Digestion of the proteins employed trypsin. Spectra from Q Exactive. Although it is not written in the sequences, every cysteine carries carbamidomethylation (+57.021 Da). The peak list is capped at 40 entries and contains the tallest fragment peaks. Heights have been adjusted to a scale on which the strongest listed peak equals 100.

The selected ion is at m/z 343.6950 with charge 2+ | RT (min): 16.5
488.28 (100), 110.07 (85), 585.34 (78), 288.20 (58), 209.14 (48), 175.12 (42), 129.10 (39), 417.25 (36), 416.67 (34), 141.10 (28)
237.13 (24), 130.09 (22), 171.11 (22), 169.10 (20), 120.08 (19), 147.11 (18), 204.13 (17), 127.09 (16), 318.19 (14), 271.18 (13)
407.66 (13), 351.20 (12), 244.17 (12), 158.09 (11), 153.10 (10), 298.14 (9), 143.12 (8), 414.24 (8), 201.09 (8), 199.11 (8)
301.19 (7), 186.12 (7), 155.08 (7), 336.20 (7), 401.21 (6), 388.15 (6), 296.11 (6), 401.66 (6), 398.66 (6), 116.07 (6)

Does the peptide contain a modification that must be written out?
None to report.

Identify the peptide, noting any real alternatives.
TPAGVNK (0.95)

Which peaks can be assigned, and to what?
[(147.11, "y1"), (417.25, "y4"), (488.28, "y5"), (585.34, "y6"), (199.11, "b2"), (129.10, "y1-H2O"), (130.09, "y1-NH3"), (171.11, "a2")]

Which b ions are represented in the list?
b2.

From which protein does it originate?
Transcription activation suppressor family member 2 (TASOR2, A0A3Q2I2D0), residues 643 to 649.